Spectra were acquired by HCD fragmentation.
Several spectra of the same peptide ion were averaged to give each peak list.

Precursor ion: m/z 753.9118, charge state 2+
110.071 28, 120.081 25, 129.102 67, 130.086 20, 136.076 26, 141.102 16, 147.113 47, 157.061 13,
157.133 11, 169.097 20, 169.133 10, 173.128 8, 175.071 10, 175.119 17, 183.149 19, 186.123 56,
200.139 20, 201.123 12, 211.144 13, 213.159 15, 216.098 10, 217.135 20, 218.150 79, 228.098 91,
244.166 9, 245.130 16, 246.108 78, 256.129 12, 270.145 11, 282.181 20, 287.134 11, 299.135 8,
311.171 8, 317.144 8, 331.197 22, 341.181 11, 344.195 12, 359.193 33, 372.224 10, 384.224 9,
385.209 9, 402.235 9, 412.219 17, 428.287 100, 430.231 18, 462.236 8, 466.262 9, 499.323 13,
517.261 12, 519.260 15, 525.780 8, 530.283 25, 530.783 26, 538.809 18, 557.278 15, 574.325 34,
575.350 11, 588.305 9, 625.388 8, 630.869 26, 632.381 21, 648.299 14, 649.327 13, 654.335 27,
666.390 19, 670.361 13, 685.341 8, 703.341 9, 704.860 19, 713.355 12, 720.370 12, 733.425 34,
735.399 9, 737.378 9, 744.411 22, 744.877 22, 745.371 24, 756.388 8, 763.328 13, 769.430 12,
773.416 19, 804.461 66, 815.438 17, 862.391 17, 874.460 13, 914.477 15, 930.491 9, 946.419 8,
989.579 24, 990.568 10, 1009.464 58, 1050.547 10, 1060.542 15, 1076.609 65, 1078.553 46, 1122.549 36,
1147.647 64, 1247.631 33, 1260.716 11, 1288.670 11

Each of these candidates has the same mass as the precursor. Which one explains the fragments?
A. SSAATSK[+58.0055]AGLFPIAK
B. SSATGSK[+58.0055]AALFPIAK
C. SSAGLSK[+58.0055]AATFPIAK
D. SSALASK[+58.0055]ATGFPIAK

(D)

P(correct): 99%
What each peak is: 120.081 = F immonium; 129.102 = y1-18; 130.086 = y1-17; 147.113 = y1; 157.061 = b2-18; 175.071 = b2; 200.139 = y2-18; 201.123 = y2-17; 218.150 = y2; 228.098 = b3-18; 246.108 = b3; 282.181 = PIA internal; 331.197 = a4; 341.181 = b4-18; 359.193 = b4; 402.235 = a5; 412.219 = b5-18; 428.287 = y4; 430.231 = b5; 517.261 = b6; 530.783 = y10-17^2+; 575.350 = y5; 632.381 = y6; 733.425 = y7; 756.388 = b8-18; 804.461 = y8; 990.568 = y9